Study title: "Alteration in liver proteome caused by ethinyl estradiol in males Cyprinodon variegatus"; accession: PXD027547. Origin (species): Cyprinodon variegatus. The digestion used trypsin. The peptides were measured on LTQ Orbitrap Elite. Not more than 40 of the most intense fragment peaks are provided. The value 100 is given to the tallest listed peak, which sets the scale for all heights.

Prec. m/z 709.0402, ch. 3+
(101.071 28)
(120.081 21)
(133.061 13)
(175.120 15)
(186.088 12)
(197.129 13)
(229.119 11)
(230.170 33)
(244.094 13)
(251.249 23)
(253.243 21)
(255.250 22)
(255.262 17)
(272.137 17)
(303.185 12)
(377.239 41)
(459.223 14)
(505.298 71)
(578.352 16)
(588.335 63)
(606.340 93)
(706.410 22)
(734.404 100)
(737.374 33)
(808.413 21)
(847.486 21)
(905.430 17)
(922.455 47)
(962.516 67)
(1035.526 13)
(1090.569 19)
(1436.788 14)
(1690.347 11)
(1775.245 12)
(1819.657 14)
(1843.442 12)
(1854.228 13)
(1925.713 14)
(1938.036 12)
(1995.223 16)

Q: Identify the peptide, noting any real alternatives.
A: (tmt)-FQTQLDQLNAMGFINR (99%)

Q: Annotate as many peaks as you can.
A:
101.071,imm(Q)
120.081,imm(F)
175.120,y1
186.088,int NA
229.119,int LD
230.170,whole tag
244.094,int DQ
272.137,y2-NH3
377.239,b1
505.298,b2
578.352,a3
588.335,b3-H2O
606.340,b3
706.410,a4
734.404,b4
737.374,y6
808.413,y7
847.486,b5
905.430,y8-NH3
922.455,y8
962.516,b6
1035.526,y9
1090.569,b7

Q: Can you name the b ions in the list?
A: b1, b2, b3, b4, b5, b6 and b7.